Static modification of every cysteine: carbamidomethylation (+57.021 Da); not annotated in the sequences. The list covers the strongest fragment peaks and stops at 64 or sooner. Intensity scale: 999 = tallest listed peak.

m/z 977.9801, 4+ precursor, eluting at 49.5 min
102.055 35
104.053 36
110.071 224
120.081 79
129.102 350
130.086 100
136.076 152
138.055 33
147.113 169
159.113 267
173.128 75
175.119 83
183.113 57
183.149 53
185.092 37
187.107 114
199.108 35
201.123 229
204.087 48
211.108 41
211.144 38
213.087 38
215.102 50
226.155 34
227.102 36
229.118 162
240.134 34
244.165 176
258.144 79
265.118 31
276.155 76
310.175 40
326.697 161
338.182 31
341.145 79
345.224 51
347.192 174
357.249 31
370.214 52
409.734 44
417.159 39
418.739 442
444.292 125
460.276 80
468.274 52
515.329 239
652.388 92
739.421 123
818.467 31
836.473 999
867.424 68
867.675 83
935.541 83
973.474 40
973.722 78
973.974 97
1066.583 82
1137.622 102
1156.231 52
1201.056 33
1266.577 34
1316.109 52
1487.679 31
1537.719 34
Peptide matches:
#1 DQYELLCLN[Deamidated]NSRAPVDAFKECHLAQVPSHAVVAR | very weak
#2 DQYELLCLNN[Deamidated]SRAPVDAFKECHLAQVPSHAVVAR | very weak
#3 DQ[Deamidated]YELLCLNNSRAPVDAFKECHLAQVPSHAVVAR | very weak
#4 DQYELLCLNNSRAPVDAFKECHLAQ[Deamidated]VPSHAVVAR | very weak
Precursor neutral mass: 3907.891 Da
Assigned peaks, taking the likeliest candidate: [(175.12, "y1"), (345.22, "y3"), (444.29, "y4"), (515.33, "y5"), (652.39, "y6"), (326.70, "y6++"), (739.42, "y7"), (370.21, "y7++"), (836.47, "y8"), (418.74, "y8++"), (935.54, "y9"), (468.27, "y9++"), (818.47, "y8-H2O"), (409.73, "y8-H2O++"), (973.47, "parent-H2O++++"), (973.72, "parent-NH3++++"), (185.09, "PS internal"), (187.11, "VD-CO internal"), (201.12, "LN[Deamidated]-CO internal"), (215.10, "VD internal"), (229.12, "LN[Deamidated] internal"), (240.13, "KE-H2O internal"), (258.14, "KE internal"), (102.06, "E immonium"), (110.07, "H immonium"), (120.08, "F immonium"), (136.08, "Y immonium"), (973.97, "parent-NH3++++ isotope")]

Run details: Proteolysis: trypsin. Instrument for these spectra: Q Exactive HF-X.